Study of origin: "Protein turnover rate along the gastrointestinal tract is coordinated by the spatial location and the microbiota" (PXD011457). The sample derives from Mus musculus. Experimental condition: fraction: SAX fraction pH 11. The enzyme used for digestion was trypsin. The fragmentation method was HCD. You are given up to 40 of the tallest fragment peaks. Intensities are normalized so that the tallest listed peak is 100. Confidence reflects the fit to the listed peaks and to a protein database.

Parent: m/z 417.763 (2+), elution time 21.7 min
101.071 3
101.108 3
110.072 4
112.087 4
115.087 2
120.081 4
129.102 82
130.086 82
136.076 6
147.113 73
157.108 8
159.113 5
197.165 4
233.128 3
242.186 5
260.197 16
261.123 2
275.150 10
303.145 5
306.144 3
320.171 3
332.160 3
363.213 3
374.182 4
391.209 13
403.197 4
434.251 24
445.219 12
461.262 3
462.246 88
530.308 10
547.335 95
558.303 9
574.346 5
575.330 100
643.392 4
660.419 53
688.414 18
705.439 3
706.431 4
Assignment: RYAALLK 0.99
Modified residues: none; Elemental formula: C39H67N11O9; Share of listed intensity explained: 90%; Protein: Leucine-rich PPR motif-containing protein, mitochondrial (Lrpprc, Q6PB66); Position in protein: 1356-1362; Observed mass: 833.511 Da; Order taken from the database: R1-Y2
Labelled peaks: b5 = 575.330, a5 = 547.335, b4 = 462.246, y1-NH3 = 130.086, y1-H2O = 129.102, y1 = 147.113, a6 = 660.419, a4 = 434.251, b6 = 688.414, y2 = 260.197, b3 = 391.209, b4-NH3 = 445.219, b5-NH3 = 558.303, Y immonium = 136.076, b2-NH3 = 303.145, y2-H2O = 242.186, R-NH3 immonium = 112.087, b3-NH3 = 374.182, a3 = 363.213, b2 = 320.171, YAA internal = 306.144, K immonium = 101.108